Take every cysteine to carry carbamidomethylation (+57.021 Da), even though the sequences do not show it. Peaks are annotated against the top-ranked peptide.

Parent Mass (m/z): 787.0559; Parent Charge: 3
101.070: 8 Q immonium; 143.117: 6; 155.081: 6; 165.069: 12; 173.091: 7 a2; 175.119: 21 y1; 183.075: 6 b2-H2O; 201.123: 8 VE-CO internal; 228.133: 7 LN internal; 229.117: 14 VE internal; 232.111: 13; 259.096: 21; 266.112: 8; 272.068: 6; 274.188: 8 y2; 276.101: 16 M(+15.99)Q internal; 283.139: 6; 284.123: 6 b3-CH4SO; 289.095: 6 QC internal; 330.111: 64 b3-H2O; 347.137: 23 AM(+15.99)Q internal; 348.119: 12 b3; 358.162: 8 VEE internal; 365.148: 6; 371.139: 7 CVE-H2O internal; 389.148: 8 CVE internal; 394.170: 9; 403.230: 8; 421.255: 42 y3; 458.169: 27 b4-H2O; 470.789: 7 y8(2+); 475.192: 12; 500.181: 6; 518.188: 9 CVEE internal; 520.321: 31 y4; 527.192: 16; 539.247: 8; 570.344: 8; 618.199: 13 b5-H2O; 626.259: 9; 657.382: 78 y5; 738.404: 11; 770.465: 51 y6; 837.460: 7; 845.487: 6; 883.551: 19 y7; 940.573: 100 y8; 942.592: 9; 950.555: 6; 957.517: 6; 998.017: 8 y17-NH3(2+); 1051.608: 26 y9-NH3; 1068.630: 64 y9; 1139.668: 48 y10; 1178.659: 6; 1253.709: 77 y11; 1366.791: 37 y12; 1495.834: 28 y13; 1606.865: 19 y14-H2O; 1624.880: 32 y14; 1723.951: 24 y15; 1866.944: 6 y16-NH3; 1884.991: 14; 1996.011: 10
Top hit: EAM(+15.99)QCVEELNAQGLLHVFVR (confidence 99%)
PTMs: oxidation on M3 | Elemental formula: C101H163N29O32S2 | Precursor error: -0.1 ppm | Share of listed intensity explained: 81% | Bonds covered: 16 of 19 | Measured neutral mass: 2358.146 Da | Residues the ladder does not order: E1-M3, Q4-C5

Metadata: Digestion protease: trypsin. Acquired on Orbitrap Fusion Lumos.